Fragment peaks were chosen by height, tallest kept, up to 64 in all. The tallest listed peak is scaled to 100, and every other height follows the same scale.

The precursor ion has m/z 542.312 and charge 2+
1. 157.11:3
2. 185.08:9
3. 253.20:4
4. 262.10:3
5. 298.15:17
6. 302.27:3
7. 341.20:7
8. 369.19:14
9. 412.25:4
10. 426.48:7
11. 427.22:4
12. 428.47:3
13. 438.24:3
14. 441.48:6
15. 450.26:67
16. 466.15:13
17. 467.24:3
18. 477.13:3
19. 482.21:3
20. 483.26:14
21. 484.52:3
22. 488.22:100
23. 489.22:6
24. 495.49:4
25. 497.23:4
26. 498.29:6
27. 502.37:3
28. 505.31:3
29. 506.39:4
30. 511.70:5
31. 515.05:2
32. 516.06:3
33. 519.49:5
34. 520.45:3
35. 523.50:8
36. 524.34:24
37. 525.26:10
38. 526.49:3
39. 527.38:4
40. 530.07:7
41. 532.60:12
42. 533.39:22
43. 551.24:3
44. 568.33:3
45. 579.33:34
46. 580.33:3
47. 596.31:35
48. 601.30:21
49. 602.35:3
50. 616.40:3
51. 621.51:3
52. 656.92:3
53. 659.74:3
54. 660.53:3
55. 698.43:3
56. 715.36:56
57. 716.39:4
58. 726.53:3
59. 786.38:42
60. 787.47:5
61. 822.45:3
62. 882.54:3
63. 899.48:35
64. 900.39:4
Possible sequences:
1. AILANLPESR 99%
Modified residues: none; Bond coverage: 6 of 9; From protein: HTH-type transcriptional regulator XacR (xacR, D4GP42); Location: 142-151; Measured neutral mass: 1082.609 Da; Stretches of unproven order: A1-I2, P7-E8, S9-R10
Fragment ions: 488.22 -> y4 | 450.26 -> y8²⁺ | 715.36 -> y6 | 786.38 -> y7 | 596.31 -> b6 | 899.48 -> y8 | 579.33 -> b6-NH3 | 533.39 -> p-H2O²⁺ | 601.30 -> y5 | 298.15 -> b3 | 369.19 -> b4 | 483.26 -> b5 | 466.15 -> b5-NH3 | 185.08 -> b2 | 341.20 -> a4 | 489.22 -> y4 isotope | 787.47 -> y7 isotope | 716.39 -> y6 isotope | 900.39 -> y8 isotope | 568.33 -> a6 | 580.33 -> b6-NH3 isotope | 262.10 -> y2 | 467.24 -> b5-NH3 isotope | 602.35 -> y5 isotope | 822.45 -> b8 | 882.54 -> y8-NH3

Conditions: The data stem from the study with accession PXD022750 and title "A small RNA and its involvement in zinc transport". Source species: Haloferax volcanii. Cells lysed by sonication; cytosolic and membrane fractions separated by ultracentrifugation; 20 µg protein by 1D SDS-PAGE, 10 gel slices, in-gel trypsin digestion; C18 nano-LC (EASY-nLC II), 86 min gradient, LTQ Orbitrap Velos Pro, label-free. The sample: strain: H66; genotype: wild type; material: cells; extract: cytosolic fraction; medium: Hv-Ca medium with uracil; time: exponential phase (OD650 0.6-0.74). Proteolytic enzyme: trypsin. Precursors were fragmented using CID; instrument: LTQ Orbitrap Velos. Fragment tolerance: 0.5 m/z.